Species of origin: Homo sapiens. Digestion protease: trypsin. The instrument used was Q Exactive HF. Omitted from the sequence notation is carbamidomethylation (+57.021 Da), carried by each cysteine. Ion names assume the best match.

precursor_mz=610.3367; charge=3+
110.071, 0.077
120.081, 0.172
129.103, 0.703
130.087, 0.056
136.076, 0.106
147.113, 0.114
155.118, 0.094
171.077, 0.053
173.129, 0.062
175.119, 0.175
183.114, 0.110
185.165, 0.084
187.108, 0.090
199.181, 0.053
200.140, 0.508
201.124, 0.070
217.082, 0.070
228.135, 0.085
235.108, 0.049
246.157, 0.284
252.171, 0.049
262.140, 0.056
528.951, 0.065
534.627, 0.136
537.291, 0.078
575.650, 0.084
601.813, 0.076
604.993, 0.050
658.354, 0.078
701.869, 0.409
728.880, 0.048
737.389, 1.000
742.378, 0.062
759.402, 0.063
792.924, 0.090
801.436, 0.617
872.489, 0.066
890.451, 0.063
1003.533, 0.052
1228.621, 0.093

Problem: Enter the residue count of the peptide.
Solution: Its length is 16 residues.

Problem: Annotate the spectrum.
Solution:
175.119	y1
246.157	y2
537.291	y9^2+
601.813	y10^2+
658.354	y11^2+
701.869	y12^2+
737.389	y13^2+
801.436	y14^2+
534.627	y14^3+
228.135	b2
728.880	y13-NH3^2+
792.924	y14-NH3^2+
200.140	a2
173.129	int(SL-CO)
183.114	int(SL-H2O)
201.124	int(SL)

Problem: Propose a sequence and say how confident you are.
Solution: NLKASLENSLREVEAR
Confidence: 99%
Competing matches: none found